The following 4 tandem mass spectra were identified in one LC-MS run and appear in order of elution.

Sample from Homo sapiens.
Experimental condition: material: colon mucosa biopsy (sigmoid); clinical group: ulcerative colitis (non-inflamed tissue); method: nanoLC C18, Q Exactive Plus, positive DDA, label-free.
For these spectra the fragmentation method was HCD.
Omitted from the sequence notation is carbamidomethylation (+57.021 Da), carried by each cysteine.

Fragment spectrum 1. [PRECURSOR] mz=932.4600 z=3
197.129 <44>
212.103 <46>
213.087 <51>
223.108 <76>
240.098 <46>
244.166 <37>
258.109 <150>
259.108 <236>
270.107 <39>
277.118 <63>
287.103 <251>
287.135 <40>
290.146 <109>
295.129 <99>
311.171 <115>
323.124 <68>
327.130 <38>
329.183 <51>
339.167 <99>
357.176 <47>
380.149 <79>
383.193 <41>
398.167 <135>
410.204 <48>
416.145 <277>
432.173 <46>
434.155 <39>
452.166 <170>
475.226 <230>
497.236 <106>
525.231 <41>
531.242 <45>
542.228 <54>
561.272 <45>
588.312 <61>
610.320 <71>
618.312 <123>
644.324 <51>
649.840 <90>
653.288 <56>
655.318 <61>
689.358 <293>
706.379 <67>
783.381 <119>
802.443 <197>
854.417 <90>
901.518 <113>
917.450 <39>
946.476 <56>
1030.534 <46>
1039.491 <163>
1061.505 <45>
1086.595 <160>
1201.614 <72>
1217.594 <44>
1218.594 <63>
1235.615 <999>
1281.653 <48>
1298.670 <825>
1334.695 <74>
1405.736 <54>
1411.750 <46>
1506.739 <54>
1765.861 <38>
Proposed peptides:
#1 [Carbamyl]-TAASSSSLEKSYELPDGQVITIGNER - good
Identified fragments:
197.129 <44> (?)
212.103 <46> (?)
213.087 <51> (?)
223.108 <76> (?)
240.098 <46> (?)
244.166 <37> (?)
258.109 <150> (?)
259.108 <236> (?)
270.107 <39> (internal PDG)
277.118 <63> (?)
287.103 <251> (?)
287.135 <40> (b3)
290.146 <109> (?)
295.129 <99> (?)
311.171 <115> (?)
323.124 <68> (?)
327.130 <38> (?)
329.183 <51> (?)
339.167 <99> (?)
357.176 <47> (?)
380.149 <79> (internal SYE)
383.193 <41> (internal LPDG)
398.167 <135> (internal PDGQ)
410.204 <48> (?)
416.145 <277> (?)
432.173 <46> (?)
434.155 <39> (?)
452.166 <170> (?)
475.226 <230> (y4)
497.236 <106> (internal PDGQV)
525.231 <41> (?)
531.242 <45> (?)
542.228 <54> (?)
561.272 <45> (?)
588.312 <61> (y5)
610.320 <71> (internal PDGQVI)
618.312 <123> (?)
644.324 <51> (?)
649.840 <90> (y12^2+)
653.288 <56> (?)
655.318 <61> (?)
689.358 <293> (y6)
706.379 <67> (y13^2+)
783.381 <119> (?)
802.443 <197> (y7)
854.417 <90> (?)
901.518 <113> (y8)
917.450 <39> (?)
946.476 <56> (?)
1030.534 <46> (?)
1039.491 <163> (?)
1061.505 <45> (?)
1086.595 <160> (y10)
1201.614 <72> (y11)
1217.594 <44> (?)
1218.594 <63> (?)
1235.615 <999> (?)
1281.653 <48> (y12-NH3)
1298.670 <825> (y12)
1334.695 <74> (?)
1405.736 <54> (?)
1411.750 <46> (y13)
1506.739 <54> (?)
1765.861 <38> (?)

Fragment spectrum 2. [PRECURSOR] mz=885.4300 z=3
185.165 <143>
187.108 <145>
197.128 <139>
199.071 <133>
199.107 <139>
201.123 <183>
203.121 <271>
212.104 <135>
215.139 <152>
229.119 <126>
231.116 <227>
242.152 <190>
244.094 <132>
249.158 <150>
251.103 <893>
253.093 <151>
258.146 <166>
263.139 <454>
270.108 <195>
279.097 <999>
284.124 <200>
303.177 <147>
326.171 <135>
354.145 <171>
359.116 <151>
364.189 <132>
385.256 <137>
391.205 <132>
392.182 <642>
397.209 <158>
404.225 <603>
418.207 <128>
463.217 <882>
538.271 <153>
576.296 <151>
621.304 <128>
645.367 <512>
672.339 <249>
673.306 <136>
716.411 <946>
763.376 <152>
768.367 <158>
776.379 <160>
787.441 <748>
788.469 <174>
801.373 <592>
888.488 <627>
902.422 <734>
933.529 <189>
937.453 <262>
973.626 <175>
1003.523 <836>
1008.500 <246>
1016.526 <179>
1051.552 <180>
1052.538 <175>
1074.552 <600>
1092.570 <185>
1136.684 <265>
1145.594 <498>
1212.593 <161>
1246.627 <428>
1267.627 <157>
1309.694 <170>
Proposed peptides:
#1 DYIALNEDLSSWTAADTAAQITQR isolated at M+1 - good
Identified fragments:
185.165 <143> (?)
187.108 <145> (?)
197.128 <139> (internal IT-H2O)
199.071 <133> (?)
199.107 <139> (?)
201.123 <183> (internal LS)
203.121 <271> (?)
212.104 <135> (?)
215.139 <152> (internal IT)
229.119 <126> (internal DL)
231.116 <227> (?)
242.152 <190> (internal QI)
244.094 <132> (internal NE)
249.158 <150> (?)
251.103 <893> (a2)
253.093 <151> (?)
258.146 <166> (?)
263.139 <454> (?)
270.108 <195> (?)
279.097 <999> (b2)
284.124 <200> (?)
303.177 <147> (y2)
326.171 <135> (?)
354.145 <171> (?)
359.116 <151> (internal NED)
364.189 <132> (a3)
385.256 <137> (?)
391.205 <132> (?)
392.182 <642> (b3)
397.209 <158> (?)
404.225 <603> (y3)
418.207 <128> (?)
463.217 <882> (b4)
538.271 <153> (?)
576.296 <151> (b5)
621.304 <128> (?)
645.367 <512> (y5)
672.339 <249> (b6-H2O)
673.306 <136> (?)
716.411 <946> (y6)
763.376 <152> (?)
768.367 <158> (?)
776.379 <160> (?)
787.441 <748> (y7)
788.469 <174> (?)
801.373 <592> (b7-H2O)
888.488 <627> (y8)
902.422 <734> (?)
933.529 <189> (?)
937.453 <262> (?)
973.626 <175> (?)
1003.523 <836> (y9)
1008.500 <246> (?)
1016.526 <179> (?)
1051.552 <180> (?)
1052.538 <175> (?)
1074.552 <600> (y10)
1092.570 <185> (?)
1136.684 <265> (?)
1145.594 <498> (y11)
1212.593 <161> (?)
1246.627 <428> (y12)
1267.627 <157> (?)
1309.694 <170> (?)

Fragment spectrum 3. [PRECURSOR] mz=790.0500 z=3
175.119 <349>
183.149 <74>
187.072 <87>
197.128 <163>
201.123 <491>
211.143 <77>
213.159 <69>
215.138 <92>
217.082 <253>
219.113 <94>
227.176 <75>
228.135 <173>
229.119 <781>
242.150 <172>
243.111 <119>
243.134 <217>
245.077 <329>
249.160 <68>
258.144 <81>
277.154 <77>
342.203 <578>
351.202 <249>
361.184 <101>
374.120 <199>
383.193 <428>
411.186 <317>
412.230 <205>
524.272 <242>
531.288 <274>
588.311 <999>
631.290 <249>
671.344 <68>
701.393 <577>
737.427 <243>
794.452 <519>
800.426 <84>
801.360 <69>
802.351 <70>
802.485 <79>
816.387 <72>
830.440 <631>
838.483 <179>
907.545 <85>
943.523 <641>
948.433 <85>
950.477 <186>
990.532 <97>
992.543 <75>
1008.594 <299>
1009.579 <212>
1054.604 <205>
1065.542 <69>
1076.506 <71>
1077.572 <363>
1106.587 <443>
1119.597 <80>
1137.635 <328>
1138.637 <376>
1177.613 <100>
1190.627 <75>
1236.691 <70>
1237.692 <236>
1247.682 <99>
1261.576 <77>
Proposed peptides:
#1 DEELKDAFQNAYLELGGLGER isolated at M+1 - good
Identified fragments:
175.119 <349> (y1)
183.149 <74> (?)
187.072 <87> (?)
197.128 <163> (?)
201.123 <491> (?)
211.143 <77> (?)
213.159 <69> (?)
215.138 <92> (?)
217.082 <253> (a2)
219.113 <94> (?)
227.176 <75> (?)
228.135 <173> (internal LGG)
229.119 <781> (?)
242.150 <172> (?)
243.111 <119> (?)
243.134 <217> (?)
245.077 <329> (b2)
249.160 <68> (?)
258.144 <81> (?)
277.154 <77> (?)
342.203 <578> (?)
351.202 <249> (y7^2+)
361.184 <101> (y3)
374.120 <199> (b3)
383.193 <428> (?)
411.186 <317> (?)
412.230 <205> (?)
524.272 <242> (?)
531.288 <274> (y5)
588.311 <999> (y6)
631.290 <249> (b11^2+)
671.344 <68> (?)
701.393 <577> (y7)
737.427 <243> (?)
794.452 <519> (?)
800.426 <84> (?)
801.360 <69> (b7)
802.351 <70> (?)
802.485 <79> (?)
816.387 <72> (?)
830.440 <631> (y8)
838.483 <179> (?)
907.545 <85> (?)
943.523 <641> (y9)
948.433 <85> (b8)
950.477 <186> (?)
990.532 <97> (?)
992.543 <75> (?)
1008.594 <299> (?)
1009.579 <212> (?)
1054.604 <205> (?)
1065.542 <69> (?)
1076.506 <71> (?)
1077.572 <363> (?)
1106.587 <443> (y10)
1119.597 <80> (?)
1137.635 <328> (?)
1138.637 <376> (?)
1177.613 <100> (?)
1190.627 <75> (?)
1236.691 <70> (?)
1237.692 <236> (?)
1247.682 <99> (?)
1261.576 <77> (b11)

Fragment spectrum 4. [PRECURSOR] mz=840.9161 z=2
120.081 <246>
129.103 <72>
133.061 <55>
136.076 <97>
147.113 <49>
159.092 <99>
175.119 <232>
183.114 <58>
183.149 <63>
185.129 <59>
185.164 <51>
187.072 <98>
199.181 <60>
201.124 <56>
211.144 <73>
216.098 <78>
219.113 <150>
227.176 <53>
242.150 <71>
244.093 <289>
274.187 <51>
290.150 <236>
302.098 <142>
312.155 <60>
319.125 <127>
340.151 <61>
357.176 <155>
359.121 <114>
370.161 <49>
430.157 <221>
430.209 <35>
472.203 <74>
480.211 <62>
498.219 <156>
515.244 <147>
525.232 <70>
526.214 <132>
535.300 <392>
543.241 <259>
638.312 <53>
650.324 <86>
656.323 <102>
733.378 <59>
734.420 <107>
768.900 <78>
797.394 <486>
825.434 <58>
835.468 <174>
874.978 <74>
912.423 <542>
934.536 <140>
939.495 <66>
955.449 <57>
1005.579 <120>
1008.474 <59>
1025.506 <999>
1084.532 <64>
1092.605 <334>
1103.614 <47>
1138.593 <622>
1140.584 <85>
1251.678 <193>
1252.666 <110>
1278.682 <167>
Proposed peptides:
#1 ADDQLIIDFDNFVR - firm
Identified fragments:
120.081 <246> (imm(F))
129.103 <72> (?)
133.061 <55> (?)
136.076 <97> (?)
147.113 <49> (?)
159.092 <99> (?)
175.119 <232> (y1)
183.114 <58> (?)
183.149 <63> (?)
185.129 <59> (?)
185.164 <51> (?)
187.072 <98> (b2)
199.181 <60> (internal LI-CO)
201.124 <56> (?)
211.144 <73> (?)
216.098 <78> (internal DQ-CO)
219.113 <150> (?)
227.176 <53> (internal LI)
242.150 <71> (internal QL)
244.093 <289> (internal DQ)
274.187 <51> (y2)
290.150 <236> (?)
302.098 <142> (b3)
312.155 <60> (?)
319.125 <127> (?)
340.151 <61> (?)
357.176 <155> (internal DQL)
359.121 <114> (internal DDQ)
370.161 <49> (?)
430.157 <221> (b4)
430.209 <35> (?)
472.203 <74> (internal DDQL)
480.211 <62> (?)
498.219 <156> (?)
515.244 <147> (a5)
525.232 <70> (b5-H2O)
526.214 <132> (b5-NH3)
535.300 <392> (y4)
543.241 <259> (b5)
638.312 <53> (b6-H2O)
650.324 <86> (y5)
656.323 <102> (b6)
733.378 <59> (?)
734.420 <107> (?)
768.900 <78> (?)
797.394 <486> (y6)
825.434 <58> (?)
835.468 <174> (?)
874.978 <74> (?)
912.423 <542> (y7)
934.536 <140> (?)
939.495 <66> (?)
955.449 <57> (?)
1005.579 <120> (?)
1008.474 <59> (y8-NH3)
1025.506 <999> (y8)
1084.532 <64> (?)
1092.605 <334> (?)
1103.614 <47> (?)
1138.593 <622> (y9)
1140.584 <85> (?)
1251.678 <193> (y10)
1252.666 <110> (?)
1278.682 <167> (?)